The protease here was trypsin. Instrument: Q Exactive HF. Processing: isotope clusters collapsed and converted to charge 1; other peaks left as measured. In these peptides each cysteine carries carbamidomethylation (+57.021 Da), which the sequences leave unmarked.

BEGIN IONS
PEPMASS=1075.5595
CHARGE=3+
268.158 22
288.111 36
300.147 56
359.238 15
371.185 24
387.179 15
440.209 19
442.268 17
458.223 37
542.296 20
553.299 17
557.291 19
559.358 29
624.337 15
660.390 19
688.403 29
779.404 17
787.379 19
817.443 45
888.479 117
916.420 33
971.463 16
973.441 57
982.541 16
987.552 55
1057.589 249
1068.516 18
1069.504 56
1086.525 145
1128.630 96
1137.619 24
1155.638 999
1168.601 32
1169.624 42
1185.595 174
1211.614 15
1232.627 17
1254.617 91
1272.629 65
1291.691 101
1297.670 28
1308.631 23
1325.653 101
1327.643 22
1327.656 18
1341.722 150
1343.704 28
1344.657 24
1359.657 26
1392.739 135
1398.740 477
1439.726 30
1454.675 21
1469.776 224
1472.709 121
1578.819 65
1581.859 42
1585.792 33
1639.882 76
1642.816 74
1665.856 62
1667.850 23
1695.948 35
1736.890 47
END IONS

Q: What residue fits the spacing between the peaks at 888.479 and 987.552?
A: They sit 99.073 apart, and that matches valine (V) (residue mass 99.068).

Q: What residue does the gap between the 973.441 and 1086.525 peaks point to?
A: Between the peaks lies a gap of 113.084, matching leucine or isoleucine (L/I), for which the residue mass is 113.084.

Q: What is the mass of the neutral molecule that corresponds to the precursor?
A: Neutral mass: 3223.657 Da; formula: (m/z − 1.00728) × 3.

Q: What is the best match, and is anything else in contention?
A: LTAGAQMNEGIVSAELGLAGWPAVAEESIIAR
Estimated probability: 99%
Alternatives: nothing close

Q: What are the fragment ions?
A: 359.238: y3, 542.296: b6, 559.358: y5, 688.403: y6, 787.379: b8, 817.443: y7, 888.479: y8, 916.420: b9, 973.441: b10, 987.552: y9, 1068.516: b11-H2O, 1069.504: b11-NH3, 1086.525: b11, 1137.619: y11-H2O, 1155.638: y11, 1185.595: b12, 1254.617: b13-H2O, 1272.629: b13, 1325.653: b14-H2O, 1341.722: y12, 1398.740: y13, 1469.776: y14, 1472.709: b15, 1585.792: b16, 1639.882: y16, 1642.816: b17

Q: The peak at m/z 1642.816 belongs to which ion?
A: The ion at m/z 1642.816 is b17, corresponding to the first 17 residues (LTAGAQMNEGIVSAELG), charge 1+.

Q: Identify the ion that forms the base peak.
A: m/z 1155.638 corresponds to y11, i.e. the last 11 residues (PAVAEESIIAR), charge 1+.

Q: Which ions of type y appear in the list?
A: y3, y5, y6, y7, y8, y9, y11, y12, y13, y14 and y16.